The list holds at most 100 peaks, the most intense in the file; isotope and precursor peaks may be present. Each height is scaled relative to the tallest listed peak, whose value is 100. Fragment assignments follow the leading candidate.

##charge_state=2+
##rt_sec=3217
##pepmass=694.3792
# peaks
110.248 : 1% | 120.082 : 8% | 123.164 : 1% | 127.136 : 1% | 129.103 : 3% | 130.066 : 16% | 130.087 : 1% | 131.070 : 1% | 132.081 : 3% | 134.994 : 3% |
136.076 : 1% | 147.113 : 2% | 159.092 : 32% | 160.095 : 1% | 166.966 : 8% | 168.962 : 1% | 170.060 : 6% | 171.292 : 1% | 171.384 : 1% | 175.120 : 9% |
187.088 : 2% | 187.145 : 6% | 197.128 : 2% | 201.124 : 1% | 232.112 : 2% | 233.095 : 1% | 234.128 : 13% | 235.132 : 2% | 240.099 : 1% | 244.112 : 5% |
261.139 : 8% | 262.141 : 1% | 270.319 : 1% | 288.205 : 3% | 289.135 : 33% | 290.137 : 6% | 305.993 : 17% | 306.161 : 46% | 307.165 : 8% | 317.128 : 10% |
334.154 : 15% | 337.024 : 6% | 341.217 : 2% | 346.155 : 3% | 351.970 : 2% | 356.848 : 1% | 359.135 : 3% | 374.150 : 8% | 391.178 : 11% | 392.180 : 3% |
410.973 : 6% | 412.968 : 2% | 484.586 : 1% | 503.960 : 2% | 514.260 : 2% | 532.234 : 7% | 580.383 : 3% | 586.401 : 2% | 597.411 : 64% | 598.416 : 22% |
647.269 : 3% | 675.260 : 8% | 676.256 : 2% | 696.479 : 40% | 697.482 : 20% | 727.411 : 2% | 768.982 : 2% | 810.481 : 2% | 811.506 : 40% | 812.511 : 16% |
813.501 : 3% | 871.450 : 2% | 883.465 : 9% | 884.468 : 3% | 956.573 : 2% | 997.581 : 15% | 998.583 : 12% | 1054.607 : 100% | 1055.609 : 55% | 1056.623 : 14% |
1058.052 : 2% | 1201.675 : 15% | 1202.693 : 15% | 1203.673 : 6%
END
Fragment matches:
120.082  Imm-F
159.092  Imm-W
160.095  Imm-W 13C
175.120  y1
197.128  internal VP
288.205  y2
306.161  a2
307.165  a2 13C
334.154  b2
359.135  internal GWD
391.178  b3
392.180  b3 13C
580.383  y5-17
597.411  y5
598.416  y5 13C
696.479  y6
697.482  y6 13C
811.506  y7
812.511  y7 13C
997.581  y8
998.583  y8 13C
1054.607  y9
1055.609  y9 13C
1201.675  y10
Match: WFGWDVPVILR [near certain]
Calculated monoisotopic mass: 1386.7448 Da
Precursor error: -0.7 ppm
Protein: Cell growth regulator with RING finger domain protein 1 (CGRRF1, Q99675)
Location: 35-45
Measured neutral mass: 1386.744 Da

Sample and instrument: The analysed material came from Homo sapiens. Spectra were acquired by HCD fragmentation.